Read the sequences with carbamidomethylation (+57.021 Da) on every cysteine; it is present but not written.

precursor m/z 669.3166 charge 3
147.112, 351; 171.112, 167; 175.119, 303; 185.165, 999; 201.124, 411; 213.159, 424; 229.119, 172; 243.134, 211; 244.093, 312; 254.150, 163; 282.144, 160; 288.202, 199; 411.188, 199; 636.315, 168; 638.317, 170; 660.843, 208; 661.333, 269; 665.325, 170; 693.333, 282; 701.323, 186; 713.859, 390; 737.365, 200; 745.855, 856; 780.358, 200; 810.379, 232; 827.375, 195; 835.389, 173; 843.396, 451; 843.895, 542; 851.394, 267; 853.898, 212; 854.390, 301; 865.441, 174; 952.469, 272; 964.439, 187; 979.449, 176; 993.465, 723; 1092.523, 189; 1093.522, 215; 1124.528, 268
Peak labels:
b2 171.11
y1 175.12
b3-NH3 282.14
y12-CH4SO++ 713.86
y12++ 745.86
y13++ 810.38
y6 827.38
y14++ 853.90
y7 964.44
Hits:
  LGQSEPTSLQHNM[Oxidation]EVYR at M+1 0.60
  LGQ[Deamidated]SEPTSLQHNM[Oxidation]EVYR 0.30
Either deamidation, or the instrument picked a heavier isotope.
Species: Nasonia vitripennis | Neutral mass: 2004.928 Da (M+1 peak)

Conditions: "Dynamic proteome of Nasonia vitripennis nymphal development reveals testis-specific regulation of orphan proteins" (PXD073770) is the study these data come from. Organism(s): Nasonia vitripennis. Protein cleavage by trypsin. The peptides were measured on Q Exactive HF.